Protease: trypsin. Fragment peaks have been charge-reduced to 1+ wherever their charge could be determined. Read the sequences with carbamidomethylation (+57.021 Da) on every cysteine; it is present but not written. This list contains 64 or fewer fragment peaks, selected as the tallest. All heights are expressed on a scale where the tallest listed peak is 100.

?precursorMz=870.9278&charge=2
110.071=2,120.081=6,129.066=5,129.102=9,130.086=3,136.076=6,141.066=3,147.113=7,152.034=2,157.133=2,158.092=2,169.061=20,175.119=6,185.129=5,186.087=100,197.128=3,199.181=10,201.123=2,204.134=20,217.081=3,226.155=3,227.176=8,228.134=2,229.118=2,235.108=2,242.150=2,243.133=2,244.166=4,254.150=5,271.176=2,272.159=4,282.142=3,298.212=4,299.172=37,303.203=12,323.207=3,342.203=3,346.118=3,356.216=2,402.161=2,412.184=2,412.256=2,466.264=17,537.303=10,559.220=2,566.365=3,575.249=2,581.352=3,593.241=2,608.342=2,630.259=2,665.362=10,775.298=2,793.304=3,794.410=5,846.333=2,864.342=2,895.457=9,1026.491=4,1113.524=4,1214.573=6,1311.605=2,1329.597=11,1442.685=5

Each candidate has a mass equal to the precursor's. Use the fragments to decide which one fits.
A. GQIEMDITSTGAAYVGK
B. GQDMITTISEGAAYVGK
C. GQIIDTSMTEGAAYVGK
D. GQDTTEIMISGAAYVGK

Option C, GQIIDTSMTEGAAYVGK. Number of matched b and y ions: 10 for A, 9 for B, 17 for C and 9 for D.

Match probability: 0.99
Peak labels: 147.113 (y1), 204.134 (y2), 303.203 (y3), 466.264 (y4), 537.303 (y5), 608.342 (y6), 665.362 (y7), 794.410 (y8), 895.457 (y9), 1026.491 (y10), 1113.524 (y11), 1214.573 (y12), 1329.597 (y13), 1442.685 (y14), 186.087 (b2), 299.172 (b3), 412.256 (b4), 129.102 (y1-18), 130.086 (y1-17), 169.061 (b2-17), 282.142 (b3-17), 158.092 (a2), 271.176 (a3), 129.066 (int(GA)), 199.181 (int(II-28)), 201.123 (int(ID-28)), 217.081 (int(DT)), 227.176 (int(II)), 229.118 (int(ID)), 235.108 (int(AY)), 242.150 (int(QI)), 342.203 (int(IID)), 136.076 (immonium Y)